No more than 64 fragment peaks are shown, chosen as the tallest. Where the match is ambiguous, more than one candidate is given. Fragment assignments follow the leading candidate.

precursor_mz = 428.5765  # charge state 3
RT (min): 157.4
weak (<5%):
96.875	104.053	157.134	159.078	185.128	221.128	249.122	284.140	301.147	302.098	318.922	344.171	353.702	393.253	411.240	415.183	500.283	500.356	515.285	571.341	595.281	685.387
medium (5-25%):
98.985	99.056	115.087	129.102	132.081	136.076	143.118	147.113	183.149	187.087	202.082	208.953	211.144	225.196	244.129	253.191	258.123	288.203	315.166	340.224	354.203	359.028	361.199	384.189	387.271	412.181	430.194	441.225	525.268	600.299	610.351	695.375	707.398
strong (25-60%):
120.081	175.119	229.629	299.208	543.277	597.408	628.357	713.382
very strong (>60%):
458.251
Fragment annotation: y1+ 175.119; internal IP-CO 183.149; internal IP 211.144; y3++ 229.629; b2+ 244.129; internal PW 284.140; internal DAD 302.098; b3+ 315.166; y2-NH3+ 344.171; y2+ 361.199; b4-H2O+ 412.181; internal DADL 415.183; b4+ 430.194; y3-NH3+ 441.225; y3+ 458.251; a5+ 515.285; b5-H2O+ 525.268; b5+ 543.277; y4+ 571.341; y5+ 628.357; a7+ 685.387; b7-H2O+ 695.375; b7+ 713.382
Proposed sequence: KDADLIGIPWR [0.99]
PTMs: none
Formula: C59H94N16O16
Mass error: +3.3 ppm
Matched intensity: 51%
Backbone bonds with an ion: 9 of 10
Observed mass: 1282.708 Da
Peptide ends: one end was not made by the enzyme
Residues whose order the peaks leave open: K1-D2

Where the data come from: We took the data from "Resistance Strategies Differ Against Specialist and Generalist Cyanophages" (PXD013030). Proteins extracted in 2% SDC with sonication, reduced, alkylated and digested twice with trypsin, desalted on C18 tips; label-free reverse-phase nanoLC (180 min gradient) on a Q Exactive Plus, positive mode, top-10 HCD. The digesting enzyme was trypsin. The fragmentation method was HCD.